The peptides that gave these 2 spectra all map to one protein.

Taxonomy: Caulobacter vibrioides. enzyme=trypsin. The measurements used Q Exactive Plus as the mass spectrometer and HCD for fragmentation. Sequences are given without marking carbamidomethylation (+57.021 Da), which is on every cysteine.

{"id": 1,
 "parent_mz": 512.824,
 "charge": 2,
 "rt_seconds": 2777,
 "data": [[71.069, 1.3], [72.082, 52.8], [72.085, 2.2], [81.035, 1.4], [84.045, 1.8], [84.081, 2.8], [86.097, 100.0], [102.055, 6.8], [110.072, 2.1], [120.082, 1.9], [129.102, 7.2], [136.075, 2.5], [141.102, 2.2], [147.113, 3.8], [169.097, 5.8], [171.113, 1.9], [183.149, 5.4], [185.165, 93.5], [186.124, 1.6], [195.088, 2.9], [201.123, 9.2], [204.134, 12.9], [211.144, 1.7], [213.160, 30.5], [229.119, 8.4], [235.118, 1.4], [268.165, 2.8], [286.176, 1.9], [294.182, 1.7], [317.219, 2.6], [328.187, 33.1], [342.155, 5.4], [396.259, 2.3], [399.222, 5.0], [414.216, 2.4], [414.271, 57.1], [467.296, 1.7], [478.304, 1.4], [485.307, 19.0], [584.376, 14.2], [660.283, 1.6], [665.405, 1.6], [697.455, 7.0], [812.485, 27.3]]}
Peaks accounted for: 147.113 y(1), 204.134 y(2), 317.219 y(3), 414.271 y(4), 485.307 y(5), 584.376 y(6), 697.455 y(7), 812.485 y(8), 213.160 b(2), 328.187 b(3), 129.102 y(1)-18, 186.124 y(2)-18, 396.259 y(4)-18, 185.165 a(2), 141.102 int. AP-28, 169.097 int. AP, 171.113 int. VA, 183.149 int. PL-28, 201.123 int. ID-28, 211.144 int. PL, 229.119 int. ID, 268.165 int. VAP, 399.222 int. DIVA, 72.082 imm V, 84.081 imm K-17, 86.097 imm L/I
Candidate sequences:
#1 VIDIVAPLGK: very strong, 99%

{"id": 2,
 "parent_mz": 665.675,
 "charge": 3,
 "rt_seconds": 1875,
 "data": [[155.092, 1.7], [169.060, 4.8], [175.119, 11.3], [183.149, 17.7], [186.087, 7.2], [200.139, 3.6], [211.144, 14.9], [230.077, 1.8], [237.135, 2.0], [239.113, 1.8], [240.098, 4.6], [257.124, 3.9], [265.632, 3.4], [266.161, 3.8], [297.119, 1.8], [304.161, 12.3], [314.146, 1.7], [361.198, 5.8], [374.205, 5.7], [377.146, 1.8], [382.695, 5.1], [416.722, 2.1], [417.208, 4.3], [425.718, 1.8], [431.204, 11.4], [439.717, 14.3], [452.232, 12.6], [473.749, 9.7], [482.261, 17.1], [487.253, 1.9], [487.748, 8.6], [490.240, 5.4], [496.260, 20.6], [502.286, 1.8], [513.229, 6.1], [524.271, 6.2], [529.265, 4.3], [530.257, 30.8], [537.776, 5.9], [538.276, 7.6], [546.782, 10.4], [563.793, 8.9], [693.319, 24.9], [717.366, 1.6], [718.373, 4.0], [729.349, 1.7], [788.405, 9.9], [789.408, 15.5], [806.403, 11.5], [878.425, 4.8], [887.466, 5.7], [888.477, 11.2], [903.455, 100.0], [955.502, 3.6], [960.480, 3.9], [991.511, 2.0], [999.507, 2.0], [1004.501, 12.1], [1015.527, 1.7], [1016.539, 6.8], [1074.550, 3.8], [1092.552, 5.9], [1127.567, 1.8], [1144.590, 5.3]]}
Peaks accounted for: 175.119 y(1), 304.161 y(2), 530.257 y(4), 265.632 y(4)(2+), 693.319 y(5), 806.403 y(6), 903.455 y(7), 452.232 y(7)(2+), 1004.501 y(8), 266.161 b(2), 502.286 b(4), 382.695 b(6)(2+), 878.425 b(7), 439.717 b(7)(2+), 991.511 b(8), 496.260 b(8)(2+), 1092.552 b(9), 546.782 b(9)(2+), 513.229 y(4)-17, 431.204 b(7)-17(2+), 487.253 b(8)-18(2+), 487.748 b(8)-17(2+), 1074.550 b(9)-18, 537.776 b(9)-18(2+), 183.149 int. PL-28, 211.144 int. PL, 230.077 int. DN, 237.135 int. VH, 374.205 int. PLY, 377.146 int. FDN, 729.349 int. PLYPEE, 538.276 b(9)-18(2+) 13C
Candidate sequences:
#1 HKVHFDNLTPLYPEER: very strong, 99%

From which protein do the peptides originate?
Transcription termination factor Rho (rho, A0A0H3CG88).

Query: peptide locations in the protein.
HKVHFDNLTPLYPEER (188-203), VIDIVAPLGK (220-229).

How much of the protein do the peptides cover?
5%, that is 26 of 477 residues.